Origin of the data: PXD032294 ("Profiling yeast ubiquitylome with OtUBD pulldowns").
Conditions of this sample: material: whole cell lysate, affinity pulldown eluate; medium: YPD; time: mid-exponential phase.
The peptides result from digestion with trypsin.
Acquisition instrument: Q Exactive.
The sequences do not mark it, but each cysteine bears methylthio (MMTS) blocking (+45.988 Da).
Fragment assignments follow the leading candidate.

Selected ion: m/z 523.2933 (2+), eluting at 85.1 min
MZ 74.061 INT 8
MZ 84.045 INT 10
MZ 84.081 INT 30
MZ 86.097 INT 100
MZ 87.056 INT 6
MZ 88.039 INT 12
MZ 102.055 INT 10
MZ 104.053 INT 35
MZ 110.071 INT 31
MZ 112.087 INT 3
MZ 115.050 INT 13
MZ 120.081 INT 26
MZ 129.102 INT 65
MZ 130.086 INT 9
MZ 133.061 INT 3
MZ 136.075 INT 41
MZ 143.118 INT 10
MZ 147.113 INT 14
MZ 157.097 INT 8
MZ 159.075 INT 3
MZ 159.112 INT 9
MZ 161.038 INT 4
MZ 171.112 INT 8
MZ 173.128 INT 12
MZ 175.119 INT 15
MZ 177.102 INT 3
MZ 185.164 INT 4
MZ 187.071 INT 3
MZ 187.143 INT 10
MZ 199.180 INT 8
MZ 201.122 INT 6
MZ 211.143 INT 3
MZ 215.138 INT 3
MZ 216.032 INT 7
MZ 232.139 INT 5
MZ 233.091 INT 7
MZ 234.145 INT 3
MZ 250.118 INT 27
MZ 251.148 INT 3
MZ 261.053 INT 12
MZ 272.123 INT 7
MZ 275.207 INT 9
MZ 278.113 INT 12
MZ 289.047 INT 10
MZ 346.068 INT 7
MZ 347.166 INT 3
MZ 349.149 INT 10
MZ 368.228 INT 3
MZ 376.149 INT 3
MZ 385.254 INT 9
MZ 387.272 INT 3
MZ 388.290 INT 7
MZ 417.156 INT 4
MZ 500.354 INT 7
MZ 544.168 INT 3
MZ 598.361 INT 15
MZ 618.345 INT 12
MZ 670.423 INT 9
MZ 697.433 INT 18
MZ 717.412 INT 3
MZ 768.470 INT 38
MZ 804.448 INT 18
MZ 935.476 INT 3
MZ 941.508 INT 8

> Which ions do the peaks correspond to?
86.10: Imm-L/I
87.06: a1
112.09: Imm-R-NH3
136.08: Imm-Y
175.12: y1
250.12: a2
278.11: b2
349.15: b3
368.23: y3-NH3
385.25: y3
598.36: y5
697.43: y6
768.47: y7

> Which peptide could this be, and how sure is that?
NYAVNVPLR (99%)

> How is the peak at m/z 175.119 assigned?
You are looking at y1 at m/z 175.119, which corresponds to the last residue (R), charge 1+.

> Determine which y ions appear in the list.
y1, y3, y5, y6 and y7.

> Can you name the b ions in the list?
b2 and b3.

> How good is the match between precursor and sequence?
Error +0.4 ppm vs. calculated m/z 523.2931.